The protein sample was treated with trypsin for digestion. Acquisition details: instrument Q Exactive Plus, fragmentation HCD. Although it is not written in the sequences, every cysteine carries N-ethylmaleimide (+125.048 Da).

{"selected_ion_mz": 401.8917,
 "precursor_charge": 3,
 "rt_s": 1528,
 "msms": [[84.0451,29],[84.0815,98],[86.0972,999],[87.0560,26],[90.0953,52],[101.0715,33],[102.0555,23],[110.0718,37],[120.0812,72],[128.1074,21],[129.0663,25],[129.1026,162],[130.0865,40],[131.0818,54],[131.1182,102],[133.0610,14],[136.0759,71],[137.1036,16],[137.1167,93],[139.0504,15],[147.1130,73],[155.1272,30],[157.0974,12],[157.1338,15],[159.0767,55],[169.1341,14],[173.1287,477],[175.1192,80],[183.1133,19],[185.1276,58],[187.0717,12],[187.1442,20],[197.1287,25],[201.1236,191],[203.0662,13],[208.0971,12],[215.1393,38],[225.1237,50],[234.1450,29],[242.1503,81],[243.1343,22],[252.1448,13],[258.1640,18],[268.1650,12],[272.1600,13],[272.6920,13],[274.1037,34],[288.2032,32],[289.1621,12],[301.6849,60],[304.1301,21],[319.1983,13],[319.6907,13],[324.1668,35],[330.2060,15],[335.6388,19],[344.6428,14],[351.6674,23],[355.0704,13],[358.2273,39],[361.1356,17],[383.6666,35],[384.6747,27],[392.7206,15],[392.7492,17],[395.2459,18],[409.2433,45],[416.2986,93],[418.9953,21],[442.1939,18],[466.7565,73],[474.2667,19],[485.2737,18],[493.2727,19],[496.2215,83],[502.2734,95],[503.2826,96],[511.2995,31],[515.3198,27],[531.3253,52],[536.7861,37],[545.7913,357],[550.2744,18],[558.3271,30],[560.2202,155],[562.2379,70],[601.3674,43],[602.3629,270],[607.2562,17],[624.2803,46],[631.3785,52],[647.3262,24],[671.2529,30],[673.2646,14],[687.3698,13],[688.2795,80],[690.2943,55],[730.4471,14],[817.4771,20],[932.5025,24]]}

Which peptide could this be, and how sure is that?
#1 ISADSVKPATSK: almost certain

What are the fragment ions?
86.10 [imm. L/I], 173.13 [a_2], 545.79 [y_11++], 201.12 [b_2], 129.10 [y_1-H2O], 84.08 [imm. K-NH3], 503.28 [y_5], 502.27 [y_10++], 147.11 [y_1], 466.76 [y_9++], 159.08 [int SA], 131.08 [int SA-CO], 631.38 [y_6], 409.24 [y_8++], 130.09 [y_1-NH3], 536.79 [y_11-H2O++], 274.10 [int SAD], 234.15 [y_2], 932.50 [y_9], 817.48 [y_8], 183.11 [b_2-H2O], 493.27 [y_10-H2O++], 485.27 [y_5-H2O], 361.14 [int SADS], 730.45 [y_7], 252.14 [y_5++], 272.16 [b_3], 203.07 [int DS], 187.07 [int AD]

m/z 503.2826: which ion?
The peak at m/z 503.2826 comes from y_5, that is, the last 5 residues (PATSK), charge 1+.

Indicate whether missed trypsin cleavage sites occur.
No missed cleavages.